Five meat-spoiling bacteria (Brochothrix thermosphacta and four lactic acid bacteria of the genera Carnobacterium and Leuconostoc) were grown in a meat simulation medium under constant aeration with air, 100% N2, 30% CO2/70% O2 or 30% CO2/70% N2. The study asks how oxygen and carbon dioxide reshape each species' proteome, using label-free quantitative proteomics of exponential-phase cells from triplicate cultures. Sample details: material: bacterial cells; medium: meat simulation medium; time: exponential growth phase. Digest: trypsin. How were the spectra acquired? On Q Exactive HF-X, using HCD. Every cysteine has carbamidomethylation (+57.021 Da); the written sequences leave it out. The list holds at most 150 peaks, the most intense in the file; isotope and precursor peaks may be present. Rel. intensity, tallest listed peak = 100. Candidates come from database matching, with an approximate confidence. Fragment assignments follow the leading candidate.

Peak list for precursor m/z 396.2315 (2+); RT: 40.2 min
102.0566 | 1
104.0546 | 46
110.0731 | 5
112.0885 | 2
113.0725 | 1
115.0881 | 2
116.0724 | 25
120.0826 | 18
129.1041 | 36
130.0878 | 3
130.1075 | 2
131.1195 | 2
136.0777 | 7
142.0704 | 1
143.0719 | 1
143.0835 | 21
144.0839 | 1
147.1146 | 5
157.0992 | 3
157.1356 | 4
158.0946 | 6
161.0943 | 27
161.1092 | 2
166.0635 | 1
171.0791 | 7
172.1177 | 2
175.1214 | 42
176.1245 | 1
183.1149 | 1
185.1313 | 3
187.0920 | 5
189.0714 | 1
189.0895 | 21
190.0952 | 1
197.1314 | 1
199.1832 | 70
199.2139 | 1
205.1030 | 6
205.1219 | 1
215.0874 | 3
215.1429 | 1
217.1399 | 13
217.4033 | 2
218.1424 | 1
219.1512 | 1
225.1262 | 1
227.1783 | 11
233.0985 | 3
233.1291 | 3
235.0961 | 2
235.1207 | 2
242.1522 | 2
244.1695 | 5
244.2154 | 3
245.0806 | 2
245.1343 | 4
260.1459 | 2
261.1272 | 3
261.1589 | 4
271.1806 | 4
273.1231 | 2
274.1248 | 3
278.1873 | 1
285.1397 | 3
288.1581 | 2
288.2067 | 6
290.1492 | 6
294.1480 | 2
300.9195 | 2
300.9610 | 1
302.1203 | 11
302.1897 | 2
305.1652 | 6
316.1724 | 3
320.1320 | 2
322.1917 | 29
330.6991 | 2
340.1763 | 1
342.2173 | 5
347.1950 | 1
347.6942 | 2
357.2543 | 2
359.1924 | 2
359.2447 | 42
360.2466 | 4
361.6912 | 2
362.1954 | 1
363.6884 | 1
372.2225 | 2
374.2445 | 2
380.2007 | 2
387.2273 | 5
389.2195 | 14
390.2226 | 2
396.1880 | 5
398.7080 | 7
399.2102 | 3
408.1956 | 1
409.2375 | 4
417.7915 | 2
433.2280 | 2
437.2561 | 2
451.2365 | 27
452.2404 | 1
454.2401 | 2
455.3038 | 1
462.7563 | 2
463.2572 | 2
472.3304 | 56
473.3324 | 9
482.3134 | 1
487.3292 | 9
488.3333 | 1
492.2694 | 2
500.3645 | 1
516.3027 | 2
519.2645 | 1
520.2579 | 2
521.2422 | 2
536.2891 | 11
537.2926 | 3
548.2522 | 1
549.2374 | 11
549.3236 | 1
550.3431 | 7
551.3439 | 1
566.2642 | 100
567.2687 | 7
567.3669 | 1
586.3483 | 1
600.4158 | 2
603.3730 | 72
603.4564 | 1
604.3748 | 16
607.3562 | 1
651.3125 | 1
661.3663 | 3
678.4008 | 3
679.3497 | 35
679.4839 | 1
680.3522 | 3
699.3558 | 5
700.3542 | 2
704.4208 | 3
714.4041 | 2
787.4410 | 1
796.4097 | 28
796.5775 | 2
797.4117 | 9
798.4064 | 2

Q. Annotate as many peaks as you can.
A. [(603.3730, "y5"), (472.3304, "y4"), (104.0546, "immonium M"), (175.1214, "y1"), (359.2447, "y3"), (161.0943, "a2"), (189.0895, "b2"), (604.3748, "y5 isotope"), (302.1203, "b3-H2O"), (473.3324, "y4 isotope"), (171.0791, "b2-H2O"), (158.0946, "y1-NH3"), (288.2067, "y2"), (387.2273, "p-H2O^2"), (342.2173, "y3-NH3"), (271.1806, "y2-NH3"), (360.2466, "y3 isotope"), (704.4208, "y6"), (316.1724, "int MIA"), (320.1320, "b3"), (112.0885, "immonium R-NH3"), (302.1897, "y5^2"), (190.0952, "b2 isotope"), (176.1245, "y1 isotope"), (455.3038, "y4-NH3"), (586.3483, "y5-NH3")]

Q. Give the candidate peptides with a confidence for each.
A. STMIALR (very high, 99%)
Probable co-eluting peptide: MMKPYFVDR (3+), giving y2 290.1492, y3 389.2195, y4 536.2891, b5 651.3125, y5 699.3558, y6 796.4097